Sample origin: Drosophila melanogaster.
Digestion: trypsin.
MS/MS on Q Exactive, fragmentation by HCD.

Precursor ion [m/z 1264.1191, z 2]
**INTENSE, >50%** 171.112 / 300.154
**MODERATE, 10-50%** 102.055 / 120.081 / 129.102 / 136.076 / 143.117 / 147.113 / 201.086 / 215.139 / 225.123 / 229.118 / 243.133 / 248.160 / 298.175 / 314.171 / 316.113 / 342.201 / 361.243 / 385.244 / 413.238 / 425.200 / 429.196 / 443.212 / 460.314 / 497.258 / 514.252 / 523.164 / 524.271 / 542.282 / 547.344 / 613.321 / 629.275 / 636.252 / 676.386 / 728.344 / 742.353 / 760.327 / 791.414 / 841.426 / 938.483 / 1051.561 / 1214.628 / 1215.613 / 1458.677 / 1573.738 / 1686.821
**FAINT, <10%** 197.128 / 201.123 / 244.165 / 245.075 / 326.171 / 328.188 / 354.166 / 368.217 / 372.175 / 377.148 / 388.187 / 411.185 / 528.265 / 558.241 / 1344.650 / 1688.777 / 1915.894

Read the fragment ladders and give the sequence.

Since the precursor at m/z 1264.1191 has charge 2+, its neutral mass is 2526.224 Da.

y series (read from the C-terminus; start 19.018, water plus a proton):
y1 147.113: +128.095 = K
y2 248.160: +101.047 = T
y3 361.243: +113.083 = L/I
y4 460.314: +99.071 = V
y5 547.344: +87.030 = S
y6 676.386: +129.042 = E
y7 791.414: +115.028 = D
y8 938.483: +147.069 = F
y9 1051.561: +113.078 = L/I
y10 1214.628: +163.067 = Y
y? 1573.738: +359.110 = a gap of unknown composition
y? 1686.821: +113.083 = L/I
Going from the last y ion to the whole peptide (MH+): 840.41 = a gap of unknown composition

The b series is read from the N-terminus and starts from a proton (1.007):
b2 171.112: +170.105 = a gap (could be A + V, or G + L/I, in either order)
b3 300.154: +129.042 = E
b4 413.238: +113.084 = L/I
b5 542.282: +129.044 = E
b6 613.321: +71.039 = A
b7 728.344: +115.023 = D
b8 841.426: +113.082 = L/I

Sequence with mass gaps: (170.105 Da)ELEADLL(359.110 Da)YLFDESVLTK. Read L as L or I.

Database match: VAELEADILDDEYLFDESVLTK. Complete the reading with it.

VA accounts for the 170.105 gap (calc. 170.106).
DDE accounts for the 359.110 gap (calc. 359.096).
Its calculated mass is 2526.226 Da, and the precursor gives 2526.224.

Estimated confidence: very strong
Ions assigned: 102.055 [E immonium], 120.081 [F immonium], 129.102 [y1-H2O], 136.076 [Y immonium], 143.117 [a2], 147.113 [y1], 171.112 [b2], 197.128 [int. LT-H2O], 201.086 [int. AE], 201.123 [int. DI-CO], 215.139 [int. LT], 225.123 [int. EL-H2O], 229.118 [int. DI], 243.133 [int. EL], 245.075 [int. DE], 248.160 [y2], 300.154 [b3], 314.171 [int. AEL], 316.113 [int. EAD], 342.201 [int. DIL], 354.166 [int. ELE-H2O], 361.243 [y3], 372.175 [int. ELE], 385.244 [a4], 413.238 [b4], 429.196 [int. LEAD], 443.212 [int. AELE], 460.314 [y4], 523.164 [int. DDEY], 524.271 [b5-H2O], 542.282 [b5], 547.344 [y5], 613.321 [b6], 676.386 [y6], 728.344 [b7], 791.414 [y7], 841.426 [b8], 938.483 [y8], 1051.561 [y9], 1214.628 [y10], 1573.738 [y13], 1686.821 [y14]